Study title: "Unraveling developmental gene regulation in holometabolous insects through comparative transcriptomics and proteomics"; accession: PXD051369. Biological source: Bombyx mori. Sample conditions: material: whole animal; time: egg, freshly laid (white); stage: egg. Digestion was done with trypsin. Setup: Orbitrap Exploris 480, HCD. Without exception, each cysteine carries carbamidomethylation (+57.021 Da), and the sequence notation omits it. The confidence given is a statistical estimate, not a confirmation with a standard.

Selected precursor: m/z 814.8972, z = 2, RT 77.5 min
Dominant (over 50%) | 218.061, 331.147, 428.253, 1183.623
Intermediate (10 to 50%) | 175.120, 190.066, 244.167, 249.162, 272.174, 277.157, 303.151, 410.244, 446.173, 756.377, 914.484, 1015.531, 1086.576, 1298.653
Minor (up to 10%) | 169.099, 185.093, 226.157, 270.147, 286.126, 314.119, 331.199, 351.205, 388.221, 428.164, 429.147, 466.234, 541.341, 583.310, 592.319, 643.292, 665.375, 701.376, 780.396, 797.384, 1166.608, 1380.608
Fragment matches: 169.10 [internal PA], 185.09 [internal PS], 190.07 [a2], 218.06 [b2], 226.16 [y2-H2O], 244.17 [y2], 270.15 [internal PAT], 303.15 [a3], 331.15 [b3], 331.20 [y3], 410.24 [y4-H2O], 428.16 [b4-H2O], 428.25 [y4], 446.17 [b4], 541.34 [y5], 583.31 [y11-H2O++], 592.32 [y11++], 643.29 [internal PATVNC], 701.38 [y6], 914.48 [y8], 1015.53 [y9], 1086.58 [y10], 1166.61 [y11-NH3], 1183.62 [y11], 1298.65 [y12]
Leading candidate: CGIDPATVNCIPSPK, almost certain, 99%
Modified residues: only the fixed ones
Monoisotopic mass: 1627.7698 Da
Precursor error: +6.2 ppm
Explained intensity: 82%
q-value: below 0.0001
Organism: Bombyx mori